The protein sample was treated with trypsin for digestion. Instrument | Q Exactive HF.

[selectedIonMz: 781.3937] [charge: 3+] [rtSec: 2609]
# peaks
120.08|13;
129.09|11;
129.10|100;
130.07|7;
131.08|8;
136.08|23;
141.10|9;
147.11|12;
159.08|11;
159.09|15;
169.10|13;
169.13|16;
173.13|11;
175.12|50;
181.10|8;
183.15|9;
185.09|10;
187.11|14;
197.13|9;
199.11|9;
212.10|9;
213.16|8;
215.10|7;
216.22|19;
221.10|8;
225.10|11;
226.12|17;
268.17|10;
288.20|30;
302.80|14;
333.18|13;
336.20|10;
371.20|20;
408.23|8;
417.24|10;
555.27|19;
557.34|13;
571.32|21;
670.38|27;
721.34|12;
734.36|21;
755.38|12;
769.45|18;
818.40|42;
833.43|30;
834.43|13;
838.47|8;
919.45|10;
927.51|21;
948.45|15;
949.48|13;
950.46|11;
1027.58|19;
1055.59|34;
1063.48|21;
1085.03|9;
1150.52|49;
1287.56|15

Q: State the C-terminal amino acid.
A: R = arginine.

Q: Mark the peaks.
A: 120.08 is b2-NH3++, 131.08 is internal-SA-CO, 159.08 is internal-SA, 169.10 is internal-VS-H2O, 175.12 is y1+, 187.11 is internal-VS, 215.10 is internal-VD, 225.10 is internal-HS, 288.20 is y2+, 371.20 is b3+, 417.24 is y3+, 571.32 is b5+, 670.38 is b6+, 734.36 is y6+, 755.38 is b14++, 769.45 is b7+, 833.43 is y7+, 838.47 is b8-H2O+, 927.51 is b9+, 948.45 is y8+, 1027.58 is a10+, 1055.59 is b10+, 1063.48 is y9+, 1085.03 is y20-NH3++, 1150.52 is y10+, 1287.56 is y11+

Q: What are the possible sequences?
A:
  RVDTVVVSAQHSDDVSTEELR 99%

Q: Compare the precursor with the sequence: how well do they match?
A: The error is +3.5 ppm, given a calculated m/z of 781.3909.

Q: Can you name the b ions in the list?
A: b3, b5, b6, b7, b9, b10 and b14.

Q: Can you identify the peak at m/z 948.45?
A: Assignment for m/z 948.45: y8+, i.e. the last 8 residues (DVSTEELR), charge 1+.

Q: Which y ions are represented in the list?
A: y1, y2, y3, y6, y7, y8, y9, y10 and y11.